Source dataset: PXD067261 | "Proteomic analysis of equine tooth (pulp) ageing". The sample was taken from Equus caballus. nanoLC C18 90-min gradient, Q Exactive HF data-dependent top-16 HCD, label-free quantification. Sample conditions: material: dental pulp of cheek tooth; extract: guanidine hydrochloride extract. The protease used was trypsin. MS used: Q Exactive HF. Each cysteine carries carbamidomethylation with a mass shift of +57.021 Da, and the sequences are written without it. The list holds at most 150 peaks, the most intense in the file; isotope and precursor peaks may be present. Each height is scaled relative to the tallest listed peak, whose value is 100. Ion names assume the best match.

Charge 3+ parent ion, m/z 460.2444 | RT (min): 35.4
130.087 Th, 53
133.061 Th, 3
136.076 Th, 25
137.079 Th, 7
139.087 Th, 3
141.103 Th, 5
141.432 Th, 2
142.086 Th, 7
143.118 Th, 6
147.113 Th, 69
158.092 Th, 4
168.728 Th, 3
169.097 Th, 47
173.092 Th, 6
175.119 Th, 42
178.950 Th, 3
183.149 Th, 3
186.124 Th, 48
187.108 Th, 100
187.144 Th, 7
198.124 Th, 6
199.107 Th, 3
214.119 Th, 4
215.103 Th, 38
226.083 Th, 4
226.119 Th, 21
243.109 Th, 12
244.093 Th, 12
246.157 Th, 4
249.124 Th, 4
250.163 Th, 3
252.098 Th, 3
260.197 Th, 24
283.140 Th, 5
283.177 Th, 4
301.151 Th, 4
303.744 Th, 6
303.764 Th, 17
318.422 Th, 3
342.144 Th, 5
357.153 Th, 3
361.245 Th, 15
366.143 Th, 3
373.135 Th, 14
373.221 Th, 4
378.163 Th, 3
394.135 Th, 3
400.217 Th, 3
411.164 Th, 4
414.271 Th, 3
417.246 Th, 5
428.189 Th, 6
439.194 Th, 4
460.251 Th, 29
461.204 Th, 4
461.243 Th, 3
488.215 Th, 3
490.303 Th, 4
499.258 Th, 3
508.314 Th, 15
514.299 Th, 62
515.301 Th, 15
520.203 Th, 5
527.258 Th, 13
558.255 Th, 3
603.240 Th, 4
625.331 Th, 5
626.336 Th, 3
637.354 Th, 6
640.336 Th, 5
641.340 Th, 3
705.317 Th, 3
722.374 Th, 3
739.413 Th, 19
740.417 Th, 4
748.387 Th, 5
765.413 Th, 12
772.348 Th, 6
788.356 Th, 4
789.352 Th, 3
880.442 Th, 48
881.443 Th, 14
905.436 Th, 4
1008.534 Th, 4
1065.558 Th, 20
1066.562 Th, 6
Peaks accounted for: 147.113 is y1+ | 260.197 is y2+ | 361.245 is y3+ | 508.314 is y4+ | 637.354 is y5+ | 765.413 is y6+ | 880.442 is y7+ | 1008.534 is y8+ | 1065.558 is y9+ | 640.336 is y11++ | 215.103 is b2+ | 130.087 is y1-NH3+ | 490.303 is y4-H2O+ | 748.387 is y6-NH3+ | 187.108 is a2+ | 186.124 is int GK | 244.093 is int DQ | 249.124 is int FT | 301.151 is int GKD | 373.135 is int DQE | 400.217 is int DVGK | 520.203 is int DQEF | 881.443 is y7+ M+1 | 1066.562 is y9+ M+1
Best hit: VDVGKDQEFTIK - 0.99
Calculated mass: 1377.7140 Da | Precursor mass error: -1.9 ppm | Cleavages seen: 11 of 11 | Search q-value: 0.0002 | Protein: Filamin A (FLNA, F7BH02) | Protein's organism: Equus caballus | Neutral mass: 1377.711 Da | Order taken from the database: none